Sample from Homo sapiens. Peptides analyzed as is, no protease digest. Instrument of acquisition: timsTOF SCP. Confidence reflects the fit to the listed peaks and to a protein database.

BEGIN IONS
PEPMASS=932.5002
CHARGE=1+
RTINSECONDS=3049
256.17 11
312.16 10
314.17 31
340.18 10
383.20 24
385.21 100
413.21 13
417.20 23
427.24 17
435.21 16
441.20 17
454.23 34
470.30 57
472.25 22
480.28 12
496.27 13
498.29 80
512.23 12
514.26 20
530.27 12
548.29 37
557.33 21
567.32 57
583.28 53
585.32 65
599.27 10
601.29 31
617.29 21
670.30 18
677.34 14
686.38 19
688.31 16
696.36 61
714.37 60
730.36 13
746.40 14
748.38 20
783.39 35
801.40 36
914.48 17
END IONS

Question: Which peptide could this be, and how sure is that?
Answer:
* ALAELSESL: 99%

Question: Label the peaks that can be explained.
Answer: 385.21 is b4, 498.29 is b5, 585.32 is b6, 696.36 is b7-H2O, 714.37 is b7, 470.30 is a5, 567.32 is b6-H2O, 548.29 is y5, 801.40 is b8, 783.39 is b8-H2O, 314.17 is internal LAE, 417.20 is y4-H2O, 557.33 is a6, 748.38 is y7, 686.38 is a7, 914.48 is precursor-H2O, 435.21 is y4, 677.34 is y6, 730.36 is y7-H2O, 530.27 is y5-H2O, 480.28 is b5-H2O, 256.17 is b3

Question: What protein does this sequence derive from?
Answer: Probable E3 ubiquitin-protein ligase IRF2BPL (IRF2BPL, Q9H1B7), residues 353 to 361.

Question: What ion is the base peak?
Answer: Assignment for m/z 385.21: b4, i.e. the first 4 residues (ALAE), charge 1+.